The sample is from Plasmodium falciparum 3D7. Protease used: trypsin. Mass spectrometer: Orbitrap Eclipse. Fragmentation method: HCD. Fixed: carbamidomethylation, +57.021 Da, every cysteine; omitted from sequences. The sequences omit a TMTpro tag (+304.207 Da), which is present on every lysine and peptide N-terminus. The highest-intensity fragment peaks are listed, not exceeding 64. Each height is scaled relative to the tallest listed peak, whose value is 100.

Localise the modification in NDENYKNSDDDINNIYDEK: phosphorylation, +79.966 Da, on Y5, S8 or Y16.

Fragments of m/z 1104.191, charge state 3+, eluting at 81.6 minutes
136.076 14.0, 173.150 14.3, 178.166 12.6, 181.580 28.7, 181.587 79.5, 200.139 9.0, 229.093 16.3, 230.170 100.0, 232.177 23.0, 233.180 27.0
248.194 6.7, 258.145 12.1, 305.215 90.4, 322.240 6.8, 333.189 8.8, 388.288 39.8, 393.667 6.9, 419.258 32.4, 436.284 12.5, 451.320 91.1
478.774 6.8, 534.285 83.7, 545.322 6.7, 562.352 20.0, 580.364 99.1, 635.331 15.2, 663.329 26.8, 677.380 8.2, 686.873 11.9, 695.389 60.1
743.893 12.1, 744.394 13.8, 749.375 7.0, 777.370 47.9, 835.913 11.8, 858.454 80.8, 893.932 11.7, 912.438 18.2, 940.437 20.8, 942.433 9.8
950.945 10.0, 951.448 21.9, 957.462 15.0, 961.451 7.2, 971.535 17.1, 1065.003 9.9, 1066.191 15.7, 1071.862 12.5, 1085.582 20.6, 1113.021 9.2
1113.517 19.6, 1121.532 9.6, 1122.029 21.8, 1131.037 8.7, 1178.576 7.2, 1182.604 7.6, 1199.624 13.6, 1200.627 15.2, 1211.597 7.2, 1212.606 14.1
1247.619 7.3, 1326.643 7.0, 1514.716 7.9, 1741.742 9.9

Site assignment: S8 (NDENYKNS[Phospho]DDDINNIYDEK). ion(s): b6++ at 686.873, b7++ at 743.893 and b5 at 940.437 | fits: S8 | does not fit: Y5. S8, not Y16, is consistent with y4 at 858.454, y5 at 971.535 and y6 at 1085.582.

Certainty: confident
Fragment matches: 451.32 -> y1, 580.36 -> y2, 695.39 -> y3, 858.45 -> y4, 971.54 -> y5, 1085.58 -> y6, 1199.62 -> y7, 419.26 -> b1, 534.29 -> b2, 663.33 -> b3, 777.37 -> b4, 940.44 -> b5, 686.87 -> b6++, 743.89 -> b7++, 562.35 -> y2-H2O, 677.38 -> y3-H2O, 1182.60 -> y7-NH3, 835.91 -> b9-H3PO4++, 950.95 -> b11-H3PO4++, 1121.53 -> b14-H3PO4++, 635.33 -> a3, 749.38 -> a4, 912.44 -> a5, 229.09 -> int. NN, 136.08 -> Y immonium, 305.22 -> whole tag, 744.39 -> b7++ isotope, 951.45 -> b11-H3PO4++ isotope, 1122.03 -> b14-H3PO4++ isotope, 1200.63 -> y7 isotope